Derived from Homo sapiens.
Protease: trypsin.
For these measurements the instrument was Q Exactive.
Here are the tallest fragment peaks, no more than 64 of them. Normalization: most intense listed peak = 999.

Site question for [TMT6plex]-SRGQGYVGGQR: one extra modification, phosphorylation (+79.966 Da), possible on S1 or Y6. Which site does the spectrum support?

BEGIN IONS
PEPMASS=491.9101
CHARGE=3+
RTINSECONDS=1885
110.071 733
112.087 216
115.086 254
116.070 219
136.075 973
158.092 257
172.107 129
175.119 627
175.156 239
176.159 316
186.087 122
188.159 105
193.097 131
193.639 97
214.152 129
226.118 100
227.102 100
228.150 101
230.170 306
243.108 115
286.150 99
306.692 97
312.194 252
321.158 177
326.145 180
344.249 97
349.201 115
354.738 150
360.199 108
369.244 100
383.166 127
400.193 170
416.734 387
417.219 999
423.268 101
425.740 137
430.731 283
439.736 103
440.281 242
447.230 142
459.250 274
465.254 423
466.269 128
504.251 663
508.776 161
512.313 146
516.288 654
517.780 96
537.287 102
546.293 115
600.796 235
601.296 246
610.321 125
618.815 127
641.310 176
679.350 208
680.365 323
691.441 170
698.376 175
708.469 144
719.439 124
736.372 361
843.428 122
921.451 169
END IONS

S1 bears the modification, and the peptide is [TMT6plex]-S[Phospho]RGQGYVGGQR. y6 at 679.350, y7 at 736.372 and y9 at 921.451 can be explained by S1 but not by Y6.

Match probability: 0.99
Peak assignments: 175.12 y1; 360.20 y3; 417.22 y4; 516.29 y5; 679.35 y6; 736.37 y7; 921.45 y9; 158.09 y1-NH3; 286.15 y2-NH3; 400.19 y4-NH3; 228.15 b2-H3PO4^2; 512.31 b3-H3PO4; 349.20 b5-H3PO4^2; 430.73 b6-H3PO4^2; 508.78 b8-H3PO4^2; 537.29 b9-H3PO4^2; 459.25 p-H3PO4^3; 186.09 int GQ; 243.11 int GQG; 112.09 immonium R-NH3; 136.08 immonium Y; 230.17 whole tag